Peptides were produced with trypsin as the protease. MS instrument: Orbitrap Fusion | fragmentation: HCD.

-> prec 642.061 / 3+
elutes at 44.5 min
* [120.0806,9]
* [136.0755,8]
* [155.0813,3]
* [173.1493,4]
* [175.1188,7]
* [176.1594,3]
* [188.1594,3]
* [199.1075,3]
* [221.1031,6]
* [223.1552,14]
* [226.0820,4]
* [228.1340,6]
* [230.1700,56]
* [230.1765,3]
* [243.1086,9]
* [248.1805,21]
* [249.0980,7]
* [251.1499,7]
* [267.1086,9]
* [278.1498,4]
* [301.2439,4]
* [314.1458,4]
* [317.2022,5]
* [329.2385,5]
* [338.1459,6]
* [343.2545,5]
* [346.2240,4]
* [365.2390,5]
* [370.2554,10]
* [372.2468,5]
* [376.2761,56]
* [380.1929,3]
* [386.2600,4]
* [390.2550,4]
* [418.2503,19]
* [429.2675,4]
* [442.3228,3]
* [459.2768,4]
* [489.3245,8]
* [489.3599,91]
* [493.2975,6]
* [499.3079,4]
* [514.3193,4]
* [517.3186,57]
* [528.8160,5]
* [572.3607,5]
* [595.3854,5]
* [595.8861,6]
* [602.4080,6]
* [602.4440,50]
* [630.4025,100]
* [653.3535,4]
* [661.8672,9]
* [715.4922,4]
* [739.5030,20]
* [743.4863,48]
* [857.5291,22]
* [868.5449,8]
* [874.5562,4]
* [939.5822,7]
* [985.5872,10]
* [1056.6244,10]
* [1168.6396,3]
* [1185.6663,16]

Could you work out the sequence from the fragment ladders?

Converting the precursor at m/z 642.061 (3+) to neutral mass gives 1923.161 Da.

y-ion series, C-terminus onward, starting at 19.018 (water plus a proton):
y1 376.2761: +357.2583 = K(+229.16)
y2 489.3599: +113.0838 = L/I
y3 602.4440: +113.0841 = L/I
y4 739.5030: +137.0590 = H
y5 868.5449: +129.0419 = E
y6 939.5822: +71.0373 = A
From: last y ion; to: whole peptide (MH+); difference: 984.59 = an unresolved gap

From a start of one proton (1.007), the b ions read from the N-terminal end:
b1 317.2022: +316.1949 = S with the terminal +229.16
b2 418.2503: +101.0481 = T
b3 517.3186: +99.0683 = V
b4 630.4025: +113.0839 = L/I
b5 743.4863: +113.0838 = L/I
b6 857.5291: +114.0428 = N
b7 985.5872: +128.0581 = Q
b8 1056.6244: +71.0372 = A
b9 1185.6663: +129.0419 = E

The peptide assignment is [TMT6plex]-STVLINQAEHILK[TMT6plex], for which the calculated mass is 1923.156 Da. Telling L from I takes more than these masses.

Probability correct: 0.99
Fragment matches: int. HI-CO = 223.1552; int. IN = 228.1340; whole tag = 230.1700; int. NQ = 243.1086; int. EH-H2O = 249.0980; int. HI = 251.1499; int. EH = 267.1086; int. NQA = 314.1458; b1 = 317.2022; int. AEH = 338.1459; y4++ = 370.2554; y1 = 376.2761; int. EHI = 380.1929; a2 = 390.2550; b2 = 418.2503; a3 = 489.3245; y2 = 489.3599; b3-H2O = 499.3079; b3 = 517.3186; a4 = 602.4080; y3 = 602.4440; b4 = 630.4025; b10-NH3++ = 653.3535; b10++ = 661.8672; a5 = 715.4922; y4 = 739.5030; b5 = 743.4863; b6 = 857.5291; y5 = 868.5449; y6 = 939.5822; b7 = 985.5872; b8 = 1056.6244; b9-NH3 = 1168.6396; b9 = 1185.6663